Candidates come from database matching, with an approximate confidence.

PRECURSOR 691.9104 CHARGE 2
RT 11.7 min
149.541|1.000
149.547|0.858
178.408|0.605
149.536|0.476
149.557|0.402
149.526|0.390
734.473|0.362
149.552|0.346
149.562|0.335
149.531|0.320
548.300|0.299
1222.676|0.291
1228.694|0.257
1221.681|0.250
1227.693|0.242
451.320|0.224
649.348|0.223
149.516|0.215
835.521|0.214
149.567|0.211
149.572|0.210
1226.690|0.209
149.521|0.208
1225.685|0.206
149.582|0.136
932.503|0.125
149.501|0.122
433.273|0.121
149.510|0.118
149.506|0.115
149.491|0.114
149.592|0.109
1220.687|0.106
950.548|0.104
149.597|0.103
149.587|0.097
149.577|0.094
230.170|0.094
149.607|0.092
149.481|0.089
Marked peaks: 734.473 = y4; 548.300 = b2; 451.320 = y1; 649.348 = b3; 835.521 = y5; 932.503 = b6; 433.273 = b1; 950.548 = y6
Proposed peptides:
1. (tmtpro)-QDTPSVK(tmtpro)	probable
Calculated monoisotopic mass: 1381.8062 Da
Precursor mass error: +0.0 ppm
Intensity explained: 17%
Bond coverage: 4 of 6
Protein: Leukotriene A-4 hydrolase (LTA4H, P09960)
Taxon: Homo sapiens
Peptide ends: one end was not made by the enzyme

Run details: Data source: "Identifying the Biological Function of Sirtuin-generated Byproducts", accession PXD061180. Organism(s): Homo sapiens. Sample conditions: strain: HCT116; material: cell lysate; extract: soluble fraction after 48-58 °C heat gradient; multiplexed treatments: water control, O-acetyl-ADP-ribose, ADP-ribose, nicotinamide, NAD, AMP (1 mM each). The protein sample was treated with trypsin for digestion. Spectra were recorded on Orbitrap Fusion Lumos using HCD fragmentation.